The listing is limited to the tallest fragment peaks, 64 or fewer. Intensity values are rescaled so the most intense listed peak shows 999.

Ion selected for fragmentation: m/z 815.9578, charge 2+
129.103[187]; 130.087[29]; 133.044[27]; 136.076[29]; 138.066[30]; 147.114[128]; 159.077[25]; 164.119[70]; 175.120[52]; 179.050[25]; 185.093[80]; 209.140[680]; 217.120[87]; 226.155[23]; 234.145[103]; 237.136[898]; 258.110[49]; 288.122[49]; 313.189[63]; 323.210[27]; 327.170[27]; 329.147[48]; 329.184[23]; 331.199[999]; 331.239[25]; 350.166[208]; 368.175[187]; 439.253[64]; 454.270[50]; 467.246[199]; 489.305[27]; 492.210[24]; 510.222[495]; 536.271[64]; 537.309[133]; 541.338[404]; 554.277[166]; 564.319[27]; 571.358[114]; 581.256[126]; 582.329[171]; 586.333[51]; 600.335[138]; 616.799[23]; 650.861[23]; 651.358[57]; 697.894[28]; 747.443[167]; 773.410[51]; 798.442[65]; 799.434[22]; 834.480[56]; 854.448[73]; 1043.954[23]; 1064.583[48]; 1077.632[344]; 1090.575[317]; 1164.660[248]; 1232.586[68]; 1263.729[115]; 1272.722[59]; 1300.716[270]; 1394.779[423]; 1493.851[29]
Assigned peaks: y1-H2O = 129.103 | y1-NH3 = 130.087 | y1 = 147.114 | SP internal = 185.093 | a2 = 209.140 | y2-NH3 = 217.120 | PK internal = 226.155 | y2 = 234.145 | b2 = 237.136 | y3-H2O = 313.189 | PPK internal = 323.210 | y3 = 331.199 | b3-H2O = 350.166 | b3 = 368.175 | a4 = 439.253 | b4 = 467.246 | b5-H2O = 536.271 | PPKVD internal = 537.309 | y5 = 541.338 | b5 = 554.277 | b12²⁺ = 650.861 | y13²⁺ = 697.894 | y10 = 1077.632 | b10 = 1090.575 | y11 = 1164.660 | y12 = 1263.729 | a12 = 1272.722 | b12 = 1300.716 | y13 = 1394.779 | y14 = 1493.851
Candidate: HVMVSPPKVDPIPSK
Match confidence: 99%
Other contenders: none
Modifications: none
Formula: C74H123N19O20S
Error: +6.0 ppm
Share of listed intensity explained: 74%
Bond coverage: 9 of 14
Protein match: Calponin-homology (CH) domain-containing protein (NEMVEDRAFT_v1g239614, A7RNL3)
Residues: 897-911
Protein's organism: Nematostella vectensis
Neutral mass: 1629.901 Da
Peptide ends: one end was not made by the enzyme

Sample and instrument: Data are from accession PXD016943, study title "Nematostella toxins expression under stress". Sample source (organism): Nematostella vectensis. Sample conditions: material: whole polyps (3 females pooled); strain: North Carolina population; treatment: control (20 °C, normal conditions). Digestion was done with trypsin. The spectra come from Q Exactive, and fragmentation was by HCD.